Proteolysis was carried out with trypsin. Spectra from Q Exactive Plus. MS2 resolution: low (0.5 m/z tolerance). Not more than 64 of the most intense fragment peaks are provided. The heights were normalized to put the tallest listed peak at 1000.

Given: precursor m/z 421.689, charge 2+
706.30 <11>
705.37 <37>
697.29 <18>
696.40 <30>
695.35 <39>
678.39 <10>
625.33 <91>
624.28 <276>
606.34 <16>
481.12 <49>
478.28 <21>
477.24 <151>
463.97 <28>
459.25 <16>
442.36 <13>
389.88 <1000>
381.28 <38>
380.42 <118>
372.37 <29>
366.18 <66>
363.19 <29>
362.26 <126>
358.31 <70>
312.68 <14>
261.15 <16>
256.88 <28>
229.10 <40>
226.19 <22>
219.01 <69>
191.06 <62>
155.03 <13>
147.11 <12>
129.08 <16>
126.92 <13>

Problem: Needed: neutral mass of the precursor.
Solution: Mass (neutral) 841.363 Da, computed as (m/z − 1.00728) × 2.

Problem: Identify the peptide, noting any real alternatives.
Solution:
- M(+15.99)AFDTNK (confidence 99%)

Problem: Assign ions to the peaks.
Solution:
* 147.11 = y1
* 261.15 = y2
* 362.26 = y3
* 477.24 = y4
* 624.28 = y5
* 695.35 = y6
* 219.01 = b2
* 366.18 = b3
* 481.12 = b4
* 191.06 = a2
* 363.19 = y3 isotope
* 478.28 = y4 isotope
* 625.33 = y5 isotope

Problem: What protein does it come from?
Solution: Methyl-accepting chemotaxis protein McpA (mcpA, P39214), residues 251 to 257.

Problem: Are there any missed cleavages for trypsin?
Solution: No site was missed.